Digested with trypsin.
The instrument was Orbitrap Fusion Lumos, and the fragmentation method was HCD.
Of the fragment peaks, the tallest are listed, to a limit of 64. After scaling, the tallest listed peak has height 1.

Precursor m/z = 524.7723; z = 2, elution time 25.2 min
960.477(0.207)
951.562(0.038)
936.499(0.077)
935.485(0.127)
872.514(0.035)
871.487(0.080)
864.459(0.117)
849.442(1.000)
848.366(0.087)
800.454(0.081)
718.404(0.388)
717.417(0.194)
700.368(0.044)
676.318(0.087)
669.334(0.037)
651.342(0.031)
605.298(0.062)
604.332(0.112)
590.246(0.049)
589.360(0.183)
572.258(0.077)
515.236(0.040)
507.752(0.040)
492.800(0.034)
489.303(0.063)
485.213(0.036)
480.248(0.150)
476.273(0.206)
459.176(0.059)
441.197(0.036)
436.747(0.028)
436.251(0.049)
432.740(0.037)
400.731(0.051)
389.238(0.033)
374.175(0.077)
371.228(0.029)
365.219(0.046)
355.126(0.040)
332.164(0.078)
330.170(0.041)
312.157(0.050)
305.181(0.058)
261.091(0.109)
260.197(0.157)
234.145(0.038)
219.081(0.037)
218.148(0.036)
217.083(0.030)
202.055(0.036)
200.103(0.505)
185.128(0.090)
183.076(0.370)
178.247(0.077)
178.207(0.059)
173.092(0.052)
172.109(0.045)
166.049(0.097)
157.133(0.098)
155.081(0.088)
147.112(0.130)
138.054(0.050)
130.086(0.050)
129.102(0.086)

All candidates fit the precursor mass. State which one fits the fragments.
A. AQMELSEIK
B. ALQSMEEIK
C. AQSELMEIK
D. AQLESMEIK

Answer: A
b and y ions that find a matching peak: 8 for A, 4 for B, 5 for C and 5 for D.

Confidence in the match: secure
Matched peaks:
- 147.112: y1
- 260.197: y2
- 389.238: y3
- 476.273: y4
- 589.360: y5
- 718.404: y6
- 849.442: y7
- 200.103: b2
- 129.102: y1-H2O
- 130.086: y1-NH3
- 371.228: y3-H2O
- 960.477: y8-NH3
- 480.248: y8-H2O++
- 183.076: b2-NH3
- 172.109: a2
- 217.083: int. SE
- 261.091: int. ME
- 374.175: int. MEL
Likely interfering peptide: IAM[+15.9949]LDAIASK, charge 2, m/z 524.79; its peaks: b2 185.128, y2 234.145, y3 305.181, b3 332.164, y5 489.303, y6 604.332, y7 717.417, y9 935.485